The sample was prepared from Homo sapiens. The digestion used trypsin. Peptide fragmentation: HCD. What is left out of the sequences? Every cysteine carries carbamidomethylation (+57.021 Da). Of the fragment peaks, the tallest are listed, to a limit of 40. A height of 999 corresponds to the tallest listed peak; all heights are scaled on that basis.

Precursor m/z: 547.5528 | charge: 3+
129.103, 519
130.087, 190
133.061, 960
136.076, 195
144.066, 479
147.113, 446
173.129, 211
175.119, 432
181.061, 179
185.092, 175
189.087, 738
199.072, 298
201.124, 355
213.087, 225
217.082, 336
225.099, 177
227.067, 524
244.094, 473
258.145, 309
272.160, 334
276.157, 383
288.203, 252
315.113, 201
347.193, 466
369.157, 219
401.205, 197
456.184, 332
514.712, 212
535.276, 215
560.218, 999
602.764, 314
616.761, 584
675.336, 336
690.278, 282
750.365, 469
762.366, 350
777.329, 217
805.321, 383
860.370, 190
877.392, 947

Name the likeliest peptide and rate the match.
GSSHSPDHPGCLM[Oxidation]EN [99%]

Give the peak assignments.
* 560.218 = b11^2+
* 133.061 = y1
* 616.761 = b12^2+
* 244.094 = y2-18
* 805.321 = b8
* 456.184 = b5
* 690.278 = b13^2+
* 369.157 = b4
* 777.329 = a8
* 315.113 = internal PGC

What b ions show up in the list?
b4, b5, b8, b11, b12 and b13.

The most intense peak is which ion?
That peak, m/z 560.218, is b11^2+: the first 11 residues (GSSHSPDHPGC), charge 2+.

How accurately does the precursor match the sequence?
The m/z should be 547.5524 in theory, so the error is +0.6 ppm.

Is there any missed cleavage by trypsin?
Count: 0.